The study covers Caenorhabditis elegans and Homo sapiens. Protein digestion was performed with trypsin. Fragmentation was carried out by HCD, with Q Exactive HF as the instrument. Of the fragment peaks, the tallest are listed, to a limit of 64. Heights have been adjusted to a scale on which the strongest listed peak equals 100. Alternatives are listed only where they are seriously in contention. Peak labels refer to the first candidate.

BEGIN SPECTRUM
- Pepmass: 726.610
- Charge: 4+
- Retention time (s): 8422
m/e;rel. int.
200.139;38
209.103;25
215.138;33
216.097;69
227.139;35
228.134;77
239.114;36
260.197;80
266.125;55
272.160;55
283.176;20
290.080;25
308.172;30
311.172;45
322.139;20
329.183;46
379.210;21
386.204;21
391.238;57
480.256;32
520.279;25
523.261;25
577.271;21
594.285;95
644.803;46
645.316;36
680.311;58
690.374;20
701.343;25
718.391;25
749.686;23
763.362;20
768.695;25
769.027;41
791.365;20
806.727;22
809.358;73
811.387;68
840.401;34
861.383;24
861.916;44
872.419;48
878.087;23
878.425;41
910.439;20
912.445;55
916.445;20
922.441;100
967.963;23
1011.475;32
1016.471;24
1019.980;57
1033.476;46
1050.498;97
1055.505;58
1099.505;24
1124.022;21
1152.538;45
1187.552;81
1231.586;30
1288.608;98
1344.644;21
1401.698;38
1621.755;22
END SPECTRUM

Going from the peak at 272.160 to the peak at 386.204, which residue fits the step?
Observed 114.044, residue mass 114.043, matched to asparagine (N).

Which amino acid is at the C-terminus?
Lysine, i.e. K.

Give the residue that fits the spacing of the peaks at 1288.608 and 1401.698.
The difference is 113.090, which corresponds to leucine or isoleucine (L/I), residue mass 113.084.

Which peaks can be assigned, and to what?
{"y7+": 922.441, "y10+": 1288.608, "y8+": 1050.498, "y9++": 594.285, "y9+": 1187.552, "y2+": 260.197, "int LN": 228.134, "y6+": 809.358, "int NT": 216.097, "y13++": 811.387, "y18++": 1055.505, "y5+": 680.311, "y17++": 1019.980, "y3+": 391.238, "y15++": 912.445, "b3+": 272.160, "int HQ": 266.125, "int LNT": 329.183, "y10++": 644.803, "y8-NH3+": 1033.476, "y20++": 1152.538, "int LNT-H2O": 311.172, "y14++": 861.916, "y23+++ isotope": 878.425, "y20+++ isotope": 769.027, "int LN-CO": 200.139, "y11+": 1401.698, "int TH": 239.114, "int TI": 215.138, "y17-NH3++": 1011.475, "int ITHQ": 480.256, "int IGH": 308.172, "int HA": 209.103, "y11++": 701.343, "int EC(+57.02)": 290.080, "y4+": 520.279, "y20+++": 768.695, "y19+++": 749.686, "y23+++": 878.087, "y16-NH3++": 967.963, "y13+": 1621.755, "b4+": 386.204, "int HQI": 379.210, "y19++": 1124.022, "int TGY": 322.139}

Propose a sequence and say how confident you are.
SALNTIGHASQTTGYITHQIEC(+57.02)EMLK, 0.99

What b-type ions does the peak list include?
b3 and b4.

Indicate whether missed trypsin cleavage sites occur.
Missed cleavages: none.

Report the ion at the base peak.
m/z 922.441 is labelled y7+, which refers to the last 7 residues (IECEMLK), charge 1+.

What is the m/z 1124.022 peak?
The peak at m/z 1124.022 belongs to y19++, i.e. the last 19 residues (HASQTTGYITHQIECEMLK), charge 2+.